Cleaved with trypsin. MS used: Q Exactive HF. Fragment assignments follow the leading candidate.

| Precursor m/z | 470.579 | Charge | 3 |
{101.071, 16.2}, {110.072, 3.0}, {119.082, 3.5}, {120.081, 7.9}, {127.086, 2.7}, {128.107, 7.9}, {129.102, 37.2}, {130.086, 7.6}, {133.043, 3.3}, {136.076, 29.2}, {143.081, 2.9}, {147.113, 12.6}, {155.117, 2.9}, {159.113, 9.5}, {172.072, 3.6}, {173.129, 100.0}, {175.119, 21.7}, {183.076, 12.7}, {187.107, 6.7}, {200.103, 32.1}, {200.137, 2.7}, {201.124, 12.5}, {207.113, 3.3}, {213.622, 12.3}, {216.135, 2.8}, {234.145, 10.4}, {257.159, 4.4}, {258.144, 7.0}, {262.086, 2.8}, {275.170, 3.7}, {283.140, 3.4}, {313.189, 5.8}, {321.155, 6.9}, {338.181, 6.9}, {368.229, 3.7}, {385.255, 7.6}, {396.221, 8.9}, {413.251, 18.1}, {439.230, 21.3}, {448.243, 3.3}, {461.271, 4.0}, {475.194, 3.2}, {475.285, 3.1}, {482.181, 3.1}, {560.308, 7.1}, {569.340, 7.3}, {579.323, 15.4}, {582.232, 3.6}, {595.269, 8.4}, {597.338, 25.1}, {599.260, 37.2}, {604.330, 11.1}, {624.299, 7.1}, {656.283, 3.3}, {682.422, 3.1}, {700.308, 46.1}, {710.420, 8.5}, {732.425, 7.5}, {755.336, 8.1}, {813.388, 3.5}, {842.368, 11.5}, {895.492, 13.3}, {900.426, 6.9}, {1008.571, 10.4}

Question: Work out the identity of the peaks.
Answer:
ion	m/z
y1	175.119
y2	338.181
y3	439.230
y4	599.260
y5	700.308
y6	813.388
y7	900.426
b4	413.251
b6	597.338
b7	710.420
y2-NH3	321.155
y4-NH3	582.232
b3-NH3	283.140
b4-NH3	396.221
b6-H2O	579.323
a4	385.255
a6	569.340
a7	682.422
imm. C(cam)	133.043
imm. Y	136.076

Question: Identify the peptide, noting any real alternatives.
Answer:
1) KGNLPSITC(cam)TYR	99%
Probable co-eluting peptide: TVAQLYKEQLSK (3+, m/z 469.93): y1 147.113, b2 201.124, y2 234.145, y4 475.285, y5 604.330, y6 732.425, y7 895.492, y8 1008.571